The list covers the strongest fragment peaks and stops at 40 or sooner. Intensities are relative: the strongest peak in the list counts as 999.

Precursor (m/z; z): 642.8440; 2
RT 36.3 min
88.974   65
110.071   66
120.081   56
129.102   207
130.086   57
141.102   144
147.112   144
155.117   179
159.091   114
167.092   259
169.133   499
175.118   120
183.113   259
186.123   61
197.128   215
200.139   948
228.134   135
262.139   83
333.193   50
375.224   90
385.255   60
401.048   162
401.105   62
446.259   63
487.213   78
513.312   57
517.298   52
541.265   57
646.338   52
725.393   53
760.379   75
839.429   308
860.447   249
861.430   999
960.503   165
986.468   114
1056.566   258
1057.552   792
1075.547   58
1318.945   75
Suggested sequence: NIPVTNQ[+0.9840]AAIDK
Certainty: moderate
Other possibilities: NIPVTN[+0.9840]QAAIDK (very low)
Localization is not certain.
Fragment assignments, assuming the first: y1-H2O 129.102; y1-NH3 130.086; y1 147.112; int PV-CO 169.133; int PV 197.128; a2 200.139; b2 228.134; y2 262.139; y3 375.224; y4 446.259; y5 517.298; int PVTNQ[+0.9840] 541.265; y6 646.338; y7 760.379; b8 839.429; y8 861.430; y9 960.503; y10 1057.552

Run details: Source species: Schistosoma mansoni. Reanalysis of shotgun proteomics data from dissected esophageal fragments of adult Schistosoma mansoni worms, aimed at characterising esophageal gland proteins (such as MEG proteins) as potential vaccine antigens. The original design compared esophageal fragments with the posterior male body as a reference proteome. Sample details: material: esophageal fragment of adult worm; time: adult, 45 days after mouse infection. Digest: trypsin. The mass spectrometer used for acquisition was Q Exactive HF.